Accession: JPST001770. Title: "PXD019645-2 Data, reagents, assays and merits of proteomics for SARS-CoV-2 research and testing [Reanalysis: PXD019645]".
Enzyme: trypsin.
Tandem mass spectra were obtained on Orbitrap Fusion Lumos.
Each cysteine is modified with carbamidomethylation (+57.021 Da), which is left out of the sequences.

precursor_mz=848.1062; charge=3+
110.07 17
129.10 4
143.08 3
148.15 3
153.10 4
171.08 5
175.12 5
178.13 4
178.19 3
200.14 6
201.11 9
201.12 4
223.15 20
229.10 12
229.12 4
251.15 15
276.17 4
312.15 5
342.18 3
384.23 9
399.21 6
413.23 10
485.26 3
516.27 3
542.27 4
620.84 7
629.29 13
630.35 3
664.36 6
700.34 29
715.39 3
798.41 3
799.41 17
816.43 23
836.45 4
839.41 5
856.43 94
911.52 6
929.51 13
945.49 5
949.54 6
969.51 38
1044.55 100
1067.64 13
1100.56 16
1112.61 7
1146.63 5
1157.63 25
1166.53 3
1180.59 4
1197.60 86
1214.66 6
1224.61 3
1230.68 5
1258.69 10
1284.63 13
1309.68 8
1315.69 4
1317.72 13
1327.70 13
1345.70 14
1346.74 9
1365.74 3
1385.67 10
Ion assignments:
ion	m/z
y1+	175.12
y2+	276.17
y3+	413.23
y4+	542.27
y5+	629.29
y6+	700.34
y7+	799.41
y8+	856.43
y9+	969.51
y9++	485.26
y10+	1100.56
y11+	1197.60
y12+	1284.63
y13+	1385.67
y22++	1214.66
b3+	384.23
b6+	715.39
b7+	816.43
b8+	929.51
b9+	1044.55
b10+	1157.63
b11+	1258.69
b12+	1345.70
y8-NH3+	839.41
y11-NH3+	1180.59
b7-H2O+	798.41
b8-H2O+	911.52
b11-H2O++	620.84
b12-H2O+	1327.70
b12-H2O++	664.36
a2+	200.14
a11+	1230.68
a12+	1317.72
int PM-CO	201.11
int PM	229.10
int PML	342.18
int PMLG	399.21
imm H	110.07
Top hit: NLRPFSTLDLTSPMLGVASEHTR (confidence 0.99)
Mods: none; Chemical formula: C110H180N32O35S; Calculated monoisotopic mass: 2541.3010 Da; Explained intensity: 81%; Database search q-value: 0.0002; Measured neutral mass: 2541.297 Da; Order taken from the database: L2-R3, P4-S6